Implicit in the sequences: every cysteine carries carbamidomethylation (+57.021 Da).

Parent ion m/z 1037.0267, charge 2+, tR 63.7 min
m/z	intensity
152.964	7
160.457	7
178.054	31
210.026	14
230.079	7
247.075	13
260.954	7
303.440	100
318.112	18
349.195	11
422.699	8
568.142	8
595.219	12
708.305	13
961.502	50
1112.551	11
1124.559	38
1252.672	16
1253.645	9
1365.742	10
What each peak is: y9 = 961.502, y10 = 1124.559, b3 = 318.112, y11 = 1252.672, b6 = 708.305, b2 = 247.075, b5 = 595.219, y3 = 349.195, b9 = 1112.551, y12 = 1365.742
Best hit: MDAYNIIKYPLTTEAAMK (0.90)
Chemical formula: C93H149N21O28S2
Precursor error: +3.2 ppm
Share of listed intensity explained: 49%
Protein's organism: Drosophila virilis
Measured neutral mass: 2072.039 Da

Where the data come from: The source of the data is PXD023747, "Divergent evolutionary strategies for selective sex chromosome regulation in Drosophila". The biological material was derived from Drosophila virilis. The proteins were cleaved with trypsin. For these measurements the instrument was Q Exactive HF and fragmentation was done by HCD.